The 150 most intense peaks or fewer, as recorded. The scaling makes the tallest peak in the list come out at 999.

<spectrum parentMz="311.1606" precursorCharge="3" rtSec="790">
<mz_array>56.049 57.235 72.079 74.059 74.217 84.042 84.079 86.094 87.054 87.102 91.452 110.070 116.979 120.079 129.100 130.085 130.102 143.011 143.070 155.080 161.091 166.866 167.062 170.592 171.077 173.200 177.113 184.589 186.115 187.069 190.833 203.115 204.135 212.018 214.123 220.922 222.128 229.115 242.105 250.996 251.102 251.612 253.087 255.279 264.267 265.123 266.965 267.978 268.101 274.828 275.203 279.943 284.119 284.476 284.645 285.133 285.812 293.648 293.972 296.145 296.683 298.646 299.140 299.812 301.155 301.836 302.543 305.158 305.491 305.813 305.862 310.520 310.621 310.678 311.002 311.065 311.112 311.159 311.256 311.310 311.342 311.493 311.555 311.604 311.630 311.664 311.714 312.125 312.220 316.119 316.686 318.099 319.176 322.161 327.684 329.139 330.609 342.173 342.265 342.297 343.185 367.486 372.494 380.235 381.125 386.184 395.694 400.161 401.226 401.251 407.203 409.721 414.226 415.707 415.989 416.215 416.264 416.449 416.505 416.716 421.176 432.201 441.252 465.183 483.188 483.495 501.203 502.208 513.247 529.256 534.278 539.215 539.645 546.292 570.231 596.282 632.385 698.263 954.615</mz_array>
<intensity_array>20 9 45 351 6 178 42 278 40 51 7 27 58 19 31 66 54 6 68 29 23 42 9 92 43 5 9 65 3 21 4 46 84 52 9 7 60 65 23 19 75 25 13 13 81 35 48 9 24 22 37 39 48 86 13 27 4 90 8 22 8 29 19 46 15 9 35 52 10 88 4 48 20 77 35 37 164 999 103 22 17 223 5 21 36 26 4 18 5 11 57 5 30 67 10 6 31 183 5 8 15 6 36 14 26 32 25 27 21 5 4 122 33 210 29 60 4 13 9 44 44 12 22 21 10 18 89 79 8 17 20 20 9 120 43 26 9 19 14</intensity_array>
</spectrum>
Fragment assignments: 74.059: y1²⁺ +K | 204.135: y2 +G | 546.292: y5 +DLN | 342.173: y6²⁺ +H | 415.707: y7²⁺ +F | 386.184: b3 +TFH | 501.203: b4 +D | 251.102: b4²⁺ | 129.100: y1-H2O | 130.085: y1-NH3 | 301.155: y3-NH3 | 414.226: y4-NH3 | 529.256: y5-NH3 | 184.589: b3-H2O²⁺ | 483.188: b4-H2O | 242.105: b4-H2O²⁺ | 596.282: b5-H2O | 298.646: b5-H2O²⁺ | 305.158: precursor-H2O³⁺ | 311.159: precursor³⁺ | 84.079: K-NH3 immonium | 86.094: L/I immonium | 87.054: N immonium | 110.070: H immonium | 120.079: F immonium | 305.491: precursor-H2O³⁺ M+1
Rank 1: TFHDLNGK (prob. 0.99)
Modified residues: none
Elemental formula: C41H62N12O13
Theoretical neutral mass: 930.4559 Da
Mass error: +4.3 ppm
Intensity explained: 44%
Bonds covered: 6 of 7
Precursor neutral mass: 930.460 Da
Order not shown by the fragments: L5-N6

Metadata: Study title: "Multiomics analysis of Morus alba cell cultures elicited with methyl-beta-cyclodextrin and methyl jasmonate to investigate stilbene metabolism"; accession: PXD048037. The sample was sourced from Morus alba. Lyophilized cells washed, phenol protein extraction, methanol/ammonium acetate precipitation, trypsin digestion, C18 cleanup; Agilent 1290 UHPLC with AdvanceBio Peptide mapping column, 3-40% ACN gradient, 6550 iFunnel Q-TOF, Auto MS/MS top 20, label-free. Recorded for this sample: material: suspension culture cells; extract: total protein, phenol extraction, tryptic digest; treatment: control (unelicited); time: 72 h. Cleaved with trypsin. Instrument and fragmentation method: 6550 iFunnel Q-TOF LC/MS, CID.